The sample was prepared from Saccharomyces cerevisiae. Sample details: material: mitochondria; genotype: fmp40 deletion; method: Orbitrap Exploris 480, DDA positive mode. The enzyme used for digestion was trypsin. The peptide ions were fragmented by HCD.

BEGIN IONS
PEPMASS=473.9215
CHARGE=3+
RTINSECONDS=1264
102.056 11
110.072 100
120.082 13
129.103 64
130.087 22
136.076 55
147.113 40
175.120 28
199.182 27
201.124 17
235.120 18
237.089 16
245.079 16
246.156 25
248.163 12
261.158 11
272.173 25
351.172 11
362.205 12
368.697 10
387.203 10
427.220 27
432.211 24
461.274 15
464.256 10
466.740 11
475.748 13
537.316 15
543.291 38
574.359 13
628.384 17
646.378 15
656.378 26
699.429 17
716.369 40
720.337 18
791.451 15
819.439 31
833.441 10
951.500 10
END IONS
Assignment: RETVGLYHLGM[Oxidation]K (prob. 0.99)
Modified residues: oxidation on M11
Molecular formula: C62H102N18O18S
Monoisotopic mass: 1418.7340 Da
Precursor mass error: +6.1 ppm
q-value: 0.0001
Observed mass: 1418.743 Da
Order not shown by the fragments: R1-T3, V4-G5, G10-M11
Assigned peaks: 110.072 = imm. H; 129.103 = y1-H2O; 136.076 = imm. Y; 147.113 = y1; 543.291 = b5; 819.439 = b7; 656.378 = b6; 130.087 = y1-NH3; 628.384 = a6; 537.316 = y5-CH4SO; 102.056 = imm. E; 351.172 = y3; 387.203 = b3; 464.256 = y4